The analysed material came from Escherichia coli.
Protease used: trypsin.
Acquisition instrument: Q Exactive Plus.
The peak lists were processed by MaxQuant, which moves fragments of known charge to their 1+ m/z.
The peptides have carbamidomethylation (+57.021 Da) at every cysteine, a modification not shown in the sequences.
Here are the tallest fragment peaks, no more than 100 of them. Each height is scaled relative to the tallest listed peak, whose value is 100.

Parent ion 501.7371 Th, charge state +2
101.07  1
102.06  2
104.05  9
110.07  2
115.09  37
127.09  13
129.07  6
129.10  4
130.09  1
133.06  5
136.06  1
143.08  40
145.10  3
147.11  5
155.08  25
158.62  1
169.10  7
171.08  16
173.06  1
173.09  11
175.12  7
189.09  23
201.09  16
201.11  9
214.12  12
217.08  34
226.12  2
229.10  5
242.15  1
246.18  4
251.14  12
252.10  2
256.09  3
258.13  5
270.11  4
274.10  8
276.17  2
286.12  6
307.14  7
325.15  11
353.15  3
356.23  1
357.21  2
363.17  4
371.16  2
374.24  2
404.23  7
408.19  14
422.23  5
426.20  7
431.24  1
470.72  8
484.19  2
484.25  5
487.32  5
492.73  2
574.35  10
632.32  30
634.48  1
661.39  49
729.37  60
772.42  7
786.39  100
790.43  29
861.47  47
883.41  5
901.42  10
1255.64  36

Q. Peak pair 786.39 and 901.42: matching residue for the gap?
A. Gap of 115.03 observed, consistent with residue mass 115.03 for aspartate (D).

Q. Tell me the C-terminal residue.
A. Arginine [R].

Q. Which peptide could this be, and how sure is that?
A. TDGPMPQTR (99%)

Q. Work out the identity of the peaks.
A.
| m/z | ion |
|---|---|
| 101.07 | imm(Q) |
| 104.05 | imm(M) |
| 175.12 | y1 |
| 189.09 | a2 |
| 217.08 | b2 |
| 251.14 | y4^2+ |
| 256.09 | b3-H2O |
| 270.11 | internal-DGP |
| 274.10 | b3 |
| 276.17 | y2 |
| 286.12 | internal-GPM |
| 353.15 | b4-H2O |
| 371.16 | b4 |
| 404.23 | y3 |
| 484.19 | b5-H2O |
| 484.25 | y4-NH3 |
| 492.73 | precursor-H2O^2+ |
| 632.32 | y5 |
| 729.37 | y6 |
| 786.39 | y7 |
| 883.41 | y8-H2O |
| 901.42 | y8 |

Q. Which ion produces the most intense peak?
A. m/z 786.39, ion y7, the last 7 residues (GPMPQTR), charge 1+.